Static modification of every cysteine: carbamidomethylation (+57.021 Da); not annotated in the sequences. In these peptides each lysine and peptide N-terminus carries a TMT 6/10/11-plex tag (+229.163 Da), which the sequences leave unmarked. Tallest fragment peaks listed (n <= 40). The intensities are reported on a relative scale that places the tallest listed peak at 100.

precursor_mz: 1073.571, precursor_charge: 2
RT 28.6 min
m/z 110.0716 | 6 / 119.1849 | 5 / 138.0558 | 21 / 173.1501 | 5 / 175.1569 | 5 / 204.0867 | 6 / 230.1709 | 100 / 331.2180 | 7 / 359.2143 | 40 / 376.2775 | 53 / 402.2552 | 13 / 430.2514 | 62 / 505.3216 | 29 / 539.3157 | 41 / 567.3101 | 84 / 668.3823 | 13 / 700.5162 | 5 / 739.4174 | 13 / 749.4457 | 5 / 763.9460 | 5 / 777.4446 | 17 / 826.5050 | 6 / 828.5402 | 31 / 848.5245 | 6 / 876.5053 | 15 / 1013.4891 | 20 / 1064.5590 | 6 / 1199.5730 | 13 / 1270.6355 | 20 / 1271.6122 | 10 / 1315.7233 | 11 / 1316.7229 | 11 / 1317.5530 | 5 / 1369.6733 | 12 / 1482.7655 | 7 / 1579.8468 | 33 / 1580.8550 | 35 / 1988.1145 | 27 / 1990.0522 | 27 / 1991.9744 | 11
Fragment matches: 376.28 y1 +K | 505.32 y2 +E | 668.38 y3 +Y | 739.42 y4 +A | 1013.49 y6 +CN | 1199.57 y8 +SV | 1270.64 y9 +A | 1369.67 y10 +V | 1482.77 y11 +L | 1579.85 y12 +P | 359.21 b1 +E | 430.25 b2 +A | 567.31 b3 +H | 777.44 b5 +PL | 876.51 b6 +V | 331.22 a1 | 402.26 a2 | 539.32 a3 | 848.52 a6 | 1064.56 precursor-H2O²⁺ | 110.07 immonium H | 230.17 tag ion | 1580.86 y12+i
Assignment: EAHPLVASVCNAYEK (99%)
Modified residues: only the fixed ones; Formula: C89[13C]8H154N22[15N]2O28S; Monoisotopic mass: 2145.1294 Da; Protein's organism: Homo sapiens; Stretches of unproven order: S8-V9, C10-N11

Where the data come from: The sample derives from Homo sapiens. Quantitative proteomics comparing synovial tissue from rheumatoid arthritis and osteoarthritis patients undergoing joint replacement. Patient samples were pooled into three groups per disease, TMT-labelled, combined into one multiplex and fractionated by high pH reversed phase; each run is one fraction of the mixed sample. Sample conditions: run type: fraction series; material: synovial tissue; mixed groups: rheumatoid arthritis pools and osteoarthritis pools; extract: high pH reversed-phase peptide fraction. The digest was prepared with trypsin. Mass spectrometer: Q Exactive. Fragmentation method: HCD.